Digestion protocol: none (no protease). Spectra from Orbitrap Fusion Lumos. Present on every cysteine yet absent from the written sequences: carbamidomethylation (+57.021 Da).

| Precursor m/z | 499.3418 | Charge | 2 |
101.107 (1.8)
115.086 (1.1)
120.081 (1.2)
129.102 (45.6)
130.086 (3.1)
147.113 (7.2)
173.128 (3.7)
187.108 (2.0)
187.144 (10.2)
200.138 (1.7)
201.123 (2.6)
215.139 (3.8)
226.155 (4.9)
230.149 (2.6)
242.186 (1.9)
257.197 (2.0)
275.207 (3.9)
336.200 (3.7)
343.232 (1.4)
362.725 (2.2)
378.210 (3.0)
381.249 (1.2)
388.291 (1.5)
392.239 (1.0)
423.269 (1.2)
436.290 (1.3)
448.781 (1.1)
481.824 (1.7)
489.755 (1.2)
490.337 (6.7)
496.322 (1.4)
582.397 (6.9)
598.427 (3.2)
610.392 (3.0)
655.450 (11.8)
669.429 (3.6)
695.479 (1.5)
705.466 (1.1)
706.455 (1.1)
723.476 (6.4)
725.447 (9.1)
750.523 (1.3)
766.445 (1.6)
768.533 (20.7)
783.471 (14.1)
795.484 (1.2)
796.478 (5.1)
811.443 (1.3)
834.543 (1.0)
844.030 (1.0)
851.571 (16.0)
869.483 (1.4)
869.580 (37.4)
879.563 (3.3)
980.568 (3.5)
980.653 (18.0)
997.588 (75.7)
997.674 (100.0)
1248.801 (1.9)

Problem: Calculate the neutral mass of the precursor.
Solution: Using (m/z − 1.00728) × 2, the mass is 996.669 Da.

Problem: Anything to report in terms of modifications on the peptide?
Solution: Nope.

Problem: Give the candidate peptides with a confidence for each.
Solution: KTLGPILKK [confident, 99%]

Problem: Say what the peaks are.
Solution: 101.107 -> a1, 129.102 -> y1-H2O, 130.086 -> y1-NH3, 147.113 -> y1, 230.149 -> b2, 257.197 -> y2-H2O, 275.207 -> y2, 343.232 -> b3, 381.249 -> int. LGPI, 388.291 -> y3, 490.337 -> precursor-H2O^2, 582.397 -> a6, 598.427 -> y5, 610.392 -> b6, 655.450 -> y6, 695.479 -> a7, 705.466 -> b7-H2O, 706.455 -> b7-NH3, 723.476 -> b7, 768.533 -> y7, 834.543 -> b8-NH3, 851.571 -> b8, 869.580 -> y8, 997.674 -> precursor